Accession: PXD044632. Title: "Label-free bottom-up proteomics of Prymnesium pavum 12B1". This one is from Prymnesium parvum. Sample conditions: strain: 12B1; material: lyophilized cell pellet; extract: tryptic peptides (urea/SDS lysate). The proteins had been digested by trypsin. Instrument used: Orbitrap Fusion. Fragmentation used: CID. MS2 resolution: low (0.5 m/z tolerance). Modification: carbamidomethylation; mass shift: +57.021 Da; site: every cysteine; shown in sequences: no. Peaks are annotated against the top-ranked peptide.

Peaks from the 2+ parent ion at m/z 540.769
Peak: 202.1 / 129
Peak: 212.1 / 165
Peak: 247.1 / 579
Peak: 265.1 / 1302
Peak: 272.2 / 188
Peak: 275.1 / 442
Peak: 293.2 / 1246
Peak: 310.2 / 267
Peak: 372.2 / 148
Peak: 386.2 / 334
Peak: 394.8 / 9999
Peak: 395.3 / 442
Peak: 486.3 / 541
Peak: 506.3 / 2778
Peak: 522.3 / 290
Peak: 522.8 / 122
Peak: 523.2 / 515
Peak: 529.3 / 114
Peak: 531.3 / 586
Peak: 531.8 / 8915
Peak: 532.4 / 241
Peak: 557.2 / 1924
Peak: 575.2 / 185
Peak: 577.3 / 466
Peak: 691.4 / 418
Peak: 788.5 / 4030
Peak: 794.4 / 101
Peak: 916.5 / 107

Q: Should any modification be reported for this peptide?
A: No.

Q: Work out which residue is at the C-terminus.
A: Lysine [K].

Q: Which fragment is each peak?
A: y2 (310.2); y4 (506.3); y5 (577.3); y6 (691.4); y7 (788.5); y7++ (394.8); b2 (293.2); b5 (575.2); b2-H2O (275.1); b3-H2O (372.2); b4-H2O (486.3); b5-H2O (557.2); b8-H2O (916.5); a2 (265.1); prec-H2O++ (531.8)

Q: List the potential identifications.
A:
  EYPNAPVYK (confidence 99%)

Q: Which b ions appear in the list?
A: b2 and b5.

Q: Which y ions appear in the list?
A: y2, y4, y5, y6 and y7.

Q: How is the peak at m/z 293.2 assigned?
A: The ion observed at m/z 293.2 is b2. It represents the first 2 residues (EY), charge 1+.

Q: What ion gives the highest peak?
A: It is y7++ at m/z 394.8: the last 7 residues (PNAPVYK), charge 2+.